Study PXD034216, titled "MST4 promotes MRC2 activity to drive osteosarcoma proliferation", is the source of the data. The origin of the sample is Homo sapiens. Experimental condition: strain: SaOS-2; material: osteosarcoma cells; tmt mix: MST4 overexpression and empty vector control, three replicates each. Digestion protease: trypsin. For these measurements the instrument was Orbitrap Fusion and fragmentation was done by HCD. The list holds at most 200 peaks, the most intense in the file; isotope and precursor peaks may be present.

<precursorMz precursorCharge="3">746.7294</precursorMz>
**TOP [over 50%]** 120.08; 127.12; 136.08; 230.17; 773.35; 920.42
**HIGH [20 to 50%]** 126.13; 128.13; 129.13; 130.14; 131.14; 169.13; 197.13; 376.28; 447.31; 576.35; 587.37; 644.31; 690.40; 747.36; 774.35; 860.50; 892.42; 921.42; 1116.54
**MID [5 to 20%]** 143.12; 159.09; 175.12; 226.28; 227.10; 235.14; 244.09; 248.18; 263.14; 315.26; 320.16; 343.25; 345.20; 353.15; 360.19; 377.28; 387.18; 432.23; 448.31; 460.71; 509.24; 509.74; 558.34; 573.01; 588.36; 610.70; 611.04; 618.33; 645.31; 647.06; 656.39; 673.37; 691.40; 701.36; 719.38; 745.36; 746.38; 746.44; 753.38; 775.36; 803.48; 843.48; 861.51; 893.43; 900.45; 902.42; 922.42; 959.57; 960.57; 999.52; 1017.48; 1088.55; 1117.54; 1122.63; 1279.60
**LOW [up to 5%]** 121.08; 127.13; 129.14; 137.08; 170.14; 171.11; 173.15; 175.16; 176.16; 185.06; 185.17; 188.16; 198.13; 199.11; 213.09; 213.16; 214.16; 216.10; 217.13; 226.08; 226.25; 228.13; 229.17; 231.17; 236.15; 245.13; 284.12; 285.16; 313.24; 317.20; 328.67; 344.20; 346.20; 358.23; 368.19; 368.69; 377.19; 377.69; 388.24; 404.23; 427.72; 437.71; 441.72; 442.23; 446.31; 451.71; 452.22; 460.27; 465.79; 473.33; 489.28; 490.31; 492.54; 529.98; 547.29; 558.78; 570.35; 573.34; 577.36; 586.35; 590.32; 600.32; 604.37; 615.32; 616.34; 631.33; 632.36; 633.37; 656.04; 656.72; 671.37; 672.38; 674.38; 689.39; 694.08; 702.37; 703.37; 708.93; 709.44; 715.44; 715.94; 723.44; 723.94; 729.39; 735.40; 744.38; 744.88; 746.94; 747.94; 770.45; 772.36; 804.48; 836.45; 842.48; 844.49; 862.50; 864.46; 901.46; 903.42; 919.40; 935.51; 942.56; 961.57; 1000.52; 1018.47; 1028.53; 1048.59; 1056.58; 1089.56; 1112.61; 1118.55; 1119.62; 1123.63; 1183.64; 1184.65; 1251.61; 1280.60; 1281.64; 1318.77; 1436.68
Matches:
1. [+229.1629]-DSPDEFPVYVGINEAK[+229.1629], 99%
Mods: a TMT 6/10/11-plex tag on the N-terminus and a TMT 6/10/11-plex tag on K16; Share of listed intensity explained: 73%; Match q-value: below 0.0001; Neutral mass: 2237.166 Da; Order not fixed by the main ion series: P3-D4
Ions assigned: 120.08 -> immonium F | 121.08 -> immonium F 13C | 126.13 -> reporter | 127.12 -> reporter | 127.13 -> reporter | 128.13 -> reporter | 129.13 -> reporter | 129.14 -> reporter | 130.14 -> reporter | 131.14 -> reporter | 136.08 -> immonium Y | 137.08 -> immonium Y 13C | 143.12 -> GI-CO internal | 169.13 -> PV-CO internal | 170.14 -> PV-CO internal 13C | 171.11 -> GI internal | 197.13 -> PV internal | 198.13 -> PV internal 13C | 213.09 -> PD internal | 216.10 -> NE-CO internal | 217.13 -> FP-CO internal | 226.08 -> NE-H2O internal | 228.13 -> IN internal | 230.17 -> whole tag | 231.17 -> whole tag 13C | 235.14 -> VY-CO internal | 236.15 -> VY-CO internal 13C | 244.09 -> NE internal | 245.13 -> FP internal | 263.14 -> VY internal | 285.16 -> GIN internal | 317.20 -> a(1) | 320.16 -> YVG internal | 345.20 -> b(1) | 346.20 -> b(1) 13C | 360.19 -> PVY internal | 376.28 -> y(1) | 377.28 -> y(1) 13C | 404.23 -> a(2) | 432.23 -> b(2) | 447.31 -> y(2) | 448.31 -> y(2) 13C | 558.34 -> y(3)-H2O | 576.35 -> y(3) | 577.36 -> y(3) 13C | 644.31 -> b(4) | 645.31 -> b(4) 13C | 672.38 -> y(4)-H2O | 673.37 -> y(4)-NH3 | 674.38 -> y(4)-NH3 13C | 690.40 -> y(4) | 691.40 -> y(4) 13C | 745.36 -> a(5) | 773.35 -> b(5) | 774.35 -> b(5) 13C | 775.36 -> b(5) 13C2 | 803.48 -> y(5) | 804.48 -> y(5) 13C | 843.48 -> y(6)-NH3 | 844.49 -> y(6)-NH3 13C | 860.50 -> y(6) | 861.51 -> y(6) 13C | 892.42 -> a(6) | 893.43 -> a(6) 13C | 902.42 -> b(6)-H2O | 903.42 -> b(6)-H2O 13C | 920.42 -> b(6) | 921.42 -> b(6) 13C | 922.42 -> b(6) 13C2 | 959.57 -> y(7) | 960.57 -> y(7) 13C | 961.57 -> y(7) 13C2 | 1017.48 -> b(7) | 1018.47 -> b(7) 13C | 1088.55 -> a(8) | 1089.56 -> a(8) 13C | 1116.54 -> b(8) | 1117.54 -> b(8) 13C | 1118.55 -> b(8) 13C2 | 1122.63 -> y(8) | 1123.63 -> y(8) 13C | 1251.61 -> a(9) | 1279.60 -> b(9) | 1280.60 -> b(9) 13C